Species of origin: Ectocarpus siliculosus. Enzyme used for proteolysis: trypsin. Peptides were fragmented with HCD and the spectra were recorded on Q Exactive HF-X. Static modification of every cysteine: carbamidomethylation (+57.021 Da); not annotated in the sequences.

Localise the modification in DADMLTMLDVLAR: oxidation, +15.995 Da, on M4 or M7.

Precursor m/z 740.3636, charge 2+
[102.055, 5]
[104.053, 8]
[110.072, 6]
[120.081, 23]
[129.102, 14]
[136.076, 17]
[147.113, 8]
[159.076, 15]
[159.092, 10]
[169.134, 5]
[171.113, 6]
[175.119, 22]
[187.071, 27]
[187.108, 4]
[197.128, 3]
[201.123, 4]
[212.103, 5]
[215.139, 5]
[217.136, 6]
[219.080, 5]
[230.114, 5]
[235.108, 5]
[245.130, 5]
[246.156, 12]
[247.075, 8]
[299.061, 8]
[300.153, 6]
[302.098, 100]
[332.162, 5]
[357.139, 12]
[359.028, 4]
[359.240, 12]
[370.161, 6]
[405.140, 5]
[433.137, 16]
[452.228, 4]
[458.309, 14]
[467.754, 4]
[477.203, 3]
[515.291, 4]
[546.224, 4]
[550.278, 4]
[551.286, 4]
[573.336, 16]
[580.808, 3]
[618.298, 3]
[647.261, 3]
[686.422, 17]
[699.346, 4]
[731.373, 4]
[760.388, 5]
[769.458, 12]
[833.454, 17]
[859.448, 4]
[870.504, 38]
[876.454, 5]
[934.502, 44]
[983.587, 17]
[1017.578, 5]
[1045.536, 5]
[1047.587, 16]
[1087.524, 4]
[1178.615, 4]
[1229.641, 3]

Putting the modification on M7 matches b4 at 433.137, y7 at 833.454 and y8 at 934.502; putting it on M4 does not. With the modification at M7, the peptide reads DADMLTM[Oxidation]LDVLAR.

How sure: 0.99
Ions assigned:
b3	302.10
y8	934.50
y8-CH4SO	870.50
b2	187.07
y1	175.12
y6	686.42
y9-CH4SO	983.59
y7	833.45
y5	573.34
b4	433.14
y9	1047.59
a2	159.08
y4	458.31
y2	246.16
y7-CH4SO	769.46
y3	359.24
internal DM	247.08
immonium M	104.05
internal ML-CO	217.14
internal DM-CO	219.08
a4	405.14
internal ML	245.13
internal LT	215.14
b5	546.22
y8++	467.75
y9-H2O++	515.29
internal LT-H2O	197.13
internal TM[Oxidation]LD	477.20
y10-H2O++	580.81